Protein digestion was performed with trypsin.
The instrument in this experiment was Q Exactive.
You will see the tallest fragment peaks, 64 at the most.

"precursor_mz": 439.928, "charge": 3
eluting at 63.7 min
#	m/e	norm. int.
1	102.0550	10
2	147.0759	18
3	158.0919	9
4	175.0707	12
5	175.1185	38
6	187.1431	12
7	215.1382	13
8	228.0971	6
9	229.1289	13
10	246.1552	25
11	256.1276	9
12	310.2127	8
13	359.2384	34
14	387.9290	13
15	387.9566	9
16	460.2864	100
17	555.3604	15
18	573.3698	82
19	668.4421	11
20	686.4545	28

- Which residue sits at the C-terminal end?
  Arginine, i.e. R.

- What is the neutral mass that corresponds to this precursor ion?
  1316.762 Da [(m/z − 1.00728) × 3].

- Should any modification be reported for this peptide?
  Nope.

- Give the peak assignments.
  175.1185	y1+ +R
246.1552	y2+ +A
359.2384	y3+ +L
460.2864	y4+ +T
573.3698	y5+ +L
686.4545	y6+ +L
175.0707	b2+ +SS
158.0919	y1-NH3+
229.1289	y2-NH3+
555.3604	y5-H2O+
668.4421	y6-H2O+
256.1276	b3-H2O+
147.0759	a2+
187.1431	internal LT-CO
215.1382	internal LT

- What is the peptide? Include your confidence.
  SSVGTSLLLTLAR (very high, 99%)